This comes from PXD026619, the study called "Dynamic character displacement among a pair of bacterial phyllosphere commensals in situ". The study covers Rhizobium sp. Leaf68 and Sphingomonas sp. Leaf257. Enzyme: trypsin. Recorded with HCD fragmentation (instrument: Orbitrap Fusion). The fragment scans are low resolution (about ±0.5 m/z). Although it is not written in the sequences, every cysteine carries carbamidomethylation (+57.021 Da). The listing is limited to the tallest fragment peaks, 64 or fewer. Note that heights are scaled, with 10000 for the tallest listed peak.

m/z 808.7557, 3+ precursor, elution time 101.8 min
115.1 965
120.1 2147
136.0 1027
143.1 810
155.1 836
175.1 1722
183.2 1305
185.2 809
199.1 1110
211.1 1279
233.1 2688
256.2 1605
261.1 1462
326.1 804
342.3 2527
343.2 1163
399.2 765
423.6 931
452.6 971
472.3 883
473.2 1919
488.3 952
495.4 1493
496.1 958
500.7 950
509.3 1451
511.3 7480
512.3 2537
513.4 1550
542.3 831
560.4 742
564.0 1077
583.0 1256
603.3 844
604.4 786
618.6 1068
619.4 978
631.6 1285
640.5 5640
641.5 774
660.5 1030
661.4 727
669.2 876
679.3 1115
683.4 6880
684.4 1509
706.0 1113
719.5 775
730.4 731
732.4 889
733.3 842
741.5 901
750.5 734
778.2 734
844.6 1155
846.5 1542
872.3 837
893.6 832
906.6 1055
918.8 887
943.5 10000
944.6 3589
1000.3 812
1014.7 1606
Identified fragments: y1 +R = 175.1 | y4 +NAI = 473.2 | y6 +PI = 683.4 | y7 +Y = 846.5 | y8 +P = 943.5 | y8++ = 472.3 | y9 +A = 1014.7 | b1 +[Carbamyl]-A = 115.1 | b6 = 679.3 | b7 +A = 750.5 | b10++ +GPL = 509.3 | b11++ +F = 583.0 | b12++ +D = 640.5 | b13++ +M = 706.0 | b14++ +A = 741.5 | y6++ or y3-NH3 = 342.3 | b7-H2O or b14-H2O++ = 732.4 | Imm-F = 120.1 | Imm-Y = 136.0 | y6 isotope = 684.4 | y8 isotope = 944.6
Best candidate: [Carbamyl]-AKHGLEAGPLFDMAPYPINAIR (0.50) / none of these (0.50)
Measured neutral mass: 2423.245 Da